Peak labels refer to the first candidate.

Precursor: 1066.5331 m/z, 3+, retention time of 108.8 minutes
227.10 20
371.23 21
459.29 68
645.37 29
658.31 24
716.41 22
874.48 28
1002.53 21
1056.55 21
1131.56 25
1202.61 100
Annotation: 459.29 is y4, 645.37 is y5, 716.41 is y6, 874.48 is y8, 1002.53 is y9, 1131.56 is y10, 1202.61 is y11, 658.31 is b7, 1056.55 is b11, 371.23 is y3-NH3, 227.10 is internal-EP
Peptide matches: {"NSSAVQAIVGEPEVVEDASIAEQSAAWAQLK": 0.90}
Calculated mass: 3196.5888 Da
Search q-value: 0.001
Stretches of unproven order: N1-A7, I8-E11, P12-I20, S24-A25, A28-K31

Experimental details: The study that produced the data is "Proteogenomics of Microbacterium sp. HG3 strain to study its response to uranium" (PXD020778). The sample is from Microbacterium sp. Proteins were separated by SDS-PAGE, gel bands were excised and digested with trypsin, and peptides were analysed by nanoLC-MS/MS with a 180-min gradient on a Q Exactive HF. The peptides result from digestion with trypsin. Tandem mass spectra were obtained on Q Exactive HF.